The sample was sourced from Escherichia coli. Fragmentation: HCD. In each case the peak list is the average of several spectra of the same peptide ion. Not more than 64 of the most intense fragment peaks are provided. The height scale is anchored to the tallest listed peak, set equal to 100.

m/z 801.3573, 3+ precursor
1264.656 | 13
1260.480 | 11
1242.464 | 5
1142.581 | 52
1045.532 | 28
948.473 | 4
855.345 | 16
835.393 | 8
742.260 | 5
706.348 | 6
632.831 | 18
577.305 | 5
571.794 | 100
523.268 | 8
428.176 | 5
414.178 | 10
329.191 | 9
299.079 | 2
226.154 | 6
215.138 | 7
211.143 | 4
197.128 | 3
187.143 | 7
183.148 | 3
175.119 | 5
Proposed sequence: C[Carbamidomethyl]PHAM[Oxidation]EIC[Carbamidomethyl]SSAPPLEEFTPGR
Reliability: secure
Mods: carbamidomethylation on C1, oxidation on M5 and carbamidomethylation on C8
Elemental formula: C101H156N28O34S3
Matched intensity: 80%
Bond coverage: 10 of 20
Organism: Escherichia coli
Order not shown by the fragments: C1-E6, C8-A11, F17-T18, P19-G20
Fragment matches:
175.119: y1
329.191: y3
577.305: y5
706.348: y6
835.393: y7
948.473: y8
1045.532: y9
523.268: y9(2+)
1142.581: y10
571.794: y10(2+)
742.260: b6
855.345: b7
428.176: b7(2+)
1260.480: b11
1242.464: b11-H2O
183.148: internal PL-CO
211.143: internal PL